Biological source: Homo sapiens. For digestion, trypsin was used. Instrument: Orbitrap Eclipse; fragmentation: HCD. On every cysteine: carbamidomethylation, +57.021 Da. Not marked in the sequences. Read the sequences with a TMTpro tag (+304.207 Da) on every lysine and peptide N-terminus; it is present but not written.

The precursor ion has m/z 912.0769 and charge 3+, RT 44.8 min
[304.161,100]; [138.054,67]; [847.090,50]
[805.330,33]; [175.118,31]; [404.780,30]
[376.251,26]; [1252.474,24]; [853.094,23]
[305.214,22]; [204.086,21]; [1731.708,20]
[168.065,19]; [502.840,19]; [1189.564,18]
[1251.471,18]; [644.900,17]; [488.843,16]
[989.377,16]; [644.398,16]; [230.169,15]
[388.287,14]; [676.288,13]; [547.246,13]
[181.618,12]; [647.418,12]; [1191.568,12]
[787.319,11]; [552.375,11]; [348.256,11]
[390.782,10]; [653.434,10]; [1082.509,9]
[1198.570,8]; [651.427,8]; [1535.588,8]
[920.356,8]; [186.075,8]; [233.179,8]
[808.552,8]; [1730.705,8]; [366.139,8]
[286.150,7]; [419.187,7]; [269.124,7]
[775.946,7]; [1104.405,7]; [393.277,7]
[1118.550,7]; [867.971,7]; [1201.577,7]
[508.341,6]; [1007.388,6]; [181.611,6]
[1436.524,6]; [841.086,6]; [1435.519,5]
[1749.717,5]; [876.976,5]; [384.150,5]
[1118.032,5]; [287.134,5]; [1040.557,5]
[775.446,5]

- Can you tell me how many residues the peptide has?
  A total of 17 residues.

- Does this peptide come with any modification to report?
  Yes, the peptide carries phosphorylation on S6 and phosphorylation on S10.

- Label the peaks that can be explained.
  y1 +R 175.12 | y2 +E 304.16 | y3 +D 419.19 | y4 +Q 547.25 | y5 +E 676.29 | y6 +E 805.33 | y7 +D 920.36 | b1 +A 376.25 | b2 +K 808.55 | b2^2 404.78 | b4^2 +PV 502.84 | b5^2 +V 552.38 | y2-H2O 286.15 | y2-NH3 287.13 | y6-H2O 787.32 | y8-H3PO4 989.38 | y9-H3PO4 1104.41 | y10-H3PO4 1251.47 | b7-H3PO4^2 644.40 | b9-H3PO4^2 775.45 | a1 348.26 | int VVS[+79.9663] 366.14 | cleaved tag 305.21 | b7-H3PO4^2 isotope 644.90 | b9-H3PO4^2 isotope 775.95 | y10-H3PO4 isotope 1252.47

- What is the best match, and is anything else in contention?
  AKPVVS[+79.9663]DFDS[+79.9663]DEEQDER (confident, 99%)

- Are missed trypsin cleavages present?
  None were missed.

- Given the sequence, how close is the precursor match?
  Calculation gives m/z 912.0762, hence an error of +0.7 ppm.

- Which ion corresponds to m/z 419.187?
  That's y3 at m/z 419.187, in other words the last 3 residues (DER), charge 1+.

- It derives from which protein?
  SWI/SNF-related matrix-associated actin-dependent regulator of chromatin subfamily A member 2 (SMARCA2, P51531), residues 1563 to 1579.